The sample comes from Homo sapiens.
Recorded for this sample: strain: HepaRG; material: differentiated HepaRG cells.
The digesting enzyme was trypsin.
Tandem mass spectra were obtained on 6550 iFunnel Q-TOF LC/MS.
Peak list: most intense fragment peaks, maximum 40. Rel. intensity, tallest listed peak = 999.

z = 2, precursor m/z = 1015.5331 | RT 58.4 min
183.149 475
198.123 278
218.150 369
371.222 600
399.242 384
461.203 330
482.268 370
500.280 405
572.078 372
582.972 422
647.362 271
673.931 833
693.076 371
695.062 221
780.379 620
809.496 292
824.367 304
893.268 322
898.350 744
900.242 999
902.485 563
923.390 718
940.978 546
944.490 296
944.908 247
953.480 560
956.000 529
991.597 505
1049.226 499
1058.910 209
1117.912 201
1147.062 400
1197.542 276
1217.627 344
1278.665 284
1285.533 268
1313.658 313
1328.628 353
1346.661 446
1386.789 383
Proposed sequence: NIK(carb)TIAEC(cam)LADELINAAK
Assignment confidence: long shot
Fragment ions: 1346.661 = y12; 500.280 = b4; 399.242 = b3; 482.268 = b4-H2O; 218.150 = y2; 1328.628 = y12-H2O; 1217.627 = y11; 944.490 = y9